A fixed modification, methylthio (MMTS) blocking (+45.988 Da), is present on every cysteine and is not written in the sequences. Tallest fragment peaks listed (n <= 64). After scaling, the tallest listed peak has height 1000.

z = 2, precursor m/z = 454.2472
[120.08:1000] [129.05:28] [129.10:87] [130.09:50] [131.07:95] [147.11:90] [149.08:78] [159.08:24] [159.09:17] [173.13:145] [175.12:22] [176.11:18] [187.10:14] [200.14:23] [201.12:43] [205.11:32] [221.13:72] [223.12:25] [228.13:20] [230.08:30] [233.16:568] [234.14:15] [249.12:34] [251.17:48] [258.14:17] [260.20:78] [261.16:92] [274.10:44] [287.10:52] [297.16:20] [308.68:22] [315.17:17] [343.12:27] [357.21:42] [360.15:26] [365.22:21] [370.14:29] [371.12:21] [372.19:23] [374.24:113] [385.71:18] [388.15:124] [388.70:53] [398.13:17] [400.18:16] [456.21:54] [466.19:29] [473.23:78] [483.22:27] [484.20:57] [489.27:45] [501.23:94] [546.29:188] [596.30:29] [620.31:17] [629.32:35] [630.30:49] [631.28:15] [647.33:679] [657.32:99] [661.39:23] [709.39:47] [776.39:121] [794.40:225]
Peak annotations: 147.11 y1, 260.20 y2, 374.24 y3, 489.27 y4, 546.29 y5, 647.33 y6, 794.40 y7, 261.16 b2, 129.10 y1-H2O, 130.09 y1-NH3, 357.21 y3-NH3, 629.32 y6-H2O, 315.17 y6-H2O++, 776.39 y7-H2O, 388.70 y7-H2O++, 233.16 a2, 159.08 internal-TG, 200.14 internal-NL-CO, 221.13 internal-FT-CO, 228.13 internal-NL, 230.08 internal-DN, 249.12 internal-FT, 274.10 internal-TGD, 287.10 internal-GDN, 388.15 internal-TGDN, 400.18 internal-GDNL, 120.08 F immonium
Best candidate: LFTGDNLK (prob. 99%)
Elemental formula: C41H66N10O13; Calculated monoisotopic mass: 906.4811 Da; Matched intensity: 73%; Bond coverage: 7 of 7; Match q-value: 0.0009; From protein: Uncharacterized protein (AXG93_3340s1180, A0A176VTT0); Taxon: Marchantia polymorpha; Precursor neutral mass: 906.480 Da

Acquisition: Sample species: Marchantia polymorpha. Peptides were generated by digestion with trypsin. Instrument: Orbitrap Exploris 480, HCD.